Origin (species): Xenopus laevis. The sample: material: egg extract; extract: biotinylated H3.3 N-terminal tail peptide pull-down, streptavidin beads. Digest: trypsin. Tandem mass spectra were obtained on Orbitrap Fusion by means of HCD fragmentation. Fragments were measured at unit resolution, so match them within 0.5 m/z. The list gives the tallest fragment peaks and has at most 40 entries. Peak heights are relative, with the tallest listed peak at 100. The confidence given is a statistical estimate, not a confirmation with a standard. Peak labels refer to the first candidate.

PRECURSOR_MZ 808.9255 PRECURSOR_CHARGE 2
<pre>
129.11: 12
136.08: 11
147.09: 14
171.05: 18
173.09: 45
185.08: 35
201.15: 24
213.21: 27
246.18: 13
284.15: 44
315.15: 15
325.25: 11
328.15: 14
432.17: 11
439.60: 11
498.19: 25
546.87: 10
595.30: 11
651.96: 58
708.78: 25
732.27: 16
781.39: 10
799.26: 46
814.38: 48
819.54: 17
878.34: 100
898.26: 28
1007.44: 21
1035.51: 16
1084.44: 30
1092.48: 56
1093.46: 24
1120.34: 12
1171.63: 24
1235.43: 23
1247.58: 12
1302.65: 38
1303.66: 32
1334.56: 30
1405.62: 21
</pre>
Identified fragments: 147.09: y1 +K, 246.18: y2 +V, 432.17: y4 +GE, 595.30: y5 +Y, 732.27: y6 +H, 1035.51: y9 +GFV, 1092.48: y10 +G, 546.87: y10++, 1302.65: y12 +PL, 651.96: y12++, 708.78: y13++ +N, 201.15: b2 +SI, 315.15: b3 +N, 129.11: y1-H2O, 814.38: y7-NH3, 173.09: a2, 136.08: Imm-Y, 1093.46: y10 isotope, 1303.66: y12 isotope
Leading candidate: SINPLGGFVHYGEVK
ID confidence: 99%
Modified residues: none
Error: +0.4 ppm
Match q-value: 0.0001
Measured neutral mass: 1615.836 Da
Residues whose order the peaks leave open: S1-I2, P4-L5, G7-V9, G12-E13